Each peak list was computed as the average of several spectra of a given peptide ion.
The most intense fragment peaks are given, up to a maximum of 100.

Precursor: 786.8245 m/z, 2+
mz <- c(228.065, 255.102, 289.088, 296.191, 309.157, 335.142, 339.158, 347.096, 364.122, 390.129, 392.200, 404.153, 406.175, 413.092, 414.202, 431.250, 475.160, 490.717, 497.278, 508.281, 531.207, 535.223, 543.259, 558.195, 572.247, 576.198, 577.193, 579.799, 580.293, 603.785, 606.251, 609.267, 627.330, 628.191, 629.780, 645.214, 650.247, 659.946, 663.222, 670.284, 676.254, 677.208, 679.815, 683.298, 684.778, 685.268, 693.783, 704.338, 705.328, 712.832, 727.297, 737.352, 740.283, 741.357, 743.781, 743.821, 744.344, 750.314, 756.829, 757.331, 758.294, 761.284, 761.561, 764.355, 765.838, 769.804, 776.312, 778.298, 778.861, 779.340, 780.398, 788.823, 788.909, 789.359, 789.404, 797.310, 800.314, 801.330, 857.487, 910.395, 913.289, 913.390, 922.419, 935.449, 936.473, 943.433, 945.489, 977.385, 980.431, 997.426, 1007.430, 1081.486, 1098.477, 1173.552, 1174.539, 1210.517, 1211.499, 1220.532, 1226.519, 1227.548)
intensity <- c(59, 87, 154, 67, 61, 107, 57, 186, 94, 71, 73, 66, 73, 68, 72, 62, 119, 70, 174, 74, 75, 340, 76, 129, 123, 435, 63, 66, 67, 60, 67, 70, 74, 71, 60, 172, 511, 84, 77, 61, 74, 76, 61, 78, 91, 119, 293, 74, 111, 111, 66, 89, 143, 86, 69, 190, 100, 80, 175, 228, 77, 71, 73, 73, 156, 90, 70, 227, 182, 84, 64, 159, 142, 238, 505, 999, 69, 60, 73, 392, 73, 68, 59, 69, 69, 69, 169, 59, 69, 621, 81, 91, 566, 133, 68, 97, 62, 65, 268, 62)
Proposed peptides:
* ADC(+57.02)QTSLFDEAC(+57.02)R (0.99)
Mods: carbamidomethylation on C3 and carbamidomethylation on C12 | Calculated monoisotopic mass: 1571.6344 Da | Residues whose order the peaks leave open: A1-D2, C12-R13
Matched peaks: y6 (797.310) | y8 (997.426) | y9 (1098.477) | y5 (650.247) | b5 (576.198) | y7 (910.395) | y4 (535.223) | y11²⁺ (693.783) | y10 (1226.519) | p-NH3²⁺ (778.298) | b3 (347.096) | b6-H2O (645.214) | C(+57.02)Q internal (289.088) | b5-H2O (558.195) | b4 (475.160) | y11-NH3²⁺ (685.268) | y2 (335.142) | y11-H2O²⁺ (684.778) | b6 (663.222) | b7-H2O (758.294) | y3 (406.175) | b7 (776.312) | b5 iso1 (577.193)

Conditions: organism=Zea mays. Fragmented by CID.